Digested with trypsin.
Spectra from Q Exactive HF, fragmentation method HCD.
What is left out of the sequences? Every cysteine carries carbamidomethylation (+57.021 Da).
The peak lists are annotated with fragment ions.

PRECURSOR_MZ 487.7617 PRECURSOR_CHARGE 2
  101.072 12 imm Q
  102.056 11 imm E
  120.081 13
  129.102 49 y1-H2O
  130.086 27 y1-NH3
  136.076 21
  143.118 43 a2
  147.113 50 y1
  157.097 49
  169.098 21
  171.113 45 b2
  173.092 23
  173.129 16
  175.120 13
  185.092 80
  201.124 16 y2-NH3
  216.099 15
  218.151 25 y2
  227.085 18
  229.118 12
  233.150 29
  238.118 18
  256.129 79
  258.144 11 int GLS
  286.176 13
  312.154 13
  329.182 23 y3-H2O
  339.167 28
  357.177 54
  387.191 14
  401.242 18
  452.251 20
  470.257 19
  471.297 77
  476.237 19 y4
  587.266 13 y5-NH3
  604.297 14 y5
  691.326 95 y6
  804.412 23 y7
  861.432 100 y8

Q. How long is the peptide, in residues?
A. Length: 9 residues.

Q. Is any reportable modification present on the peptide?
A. No, nothing to report.

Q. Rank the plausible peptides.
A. LGLSQEEAK, probability 99%

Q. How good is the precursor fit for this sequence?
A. The error is +0.8 ppm, given a calculated m/z of 487.7613.

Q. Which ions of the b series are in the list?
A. b2.

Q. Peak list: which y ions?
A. y1, y2, y4, y5, y6, y7 and y8.

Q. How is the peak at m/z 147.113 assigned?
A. The signal at m/z 147.113 is annotated y1: the last residue (K), charge 1+.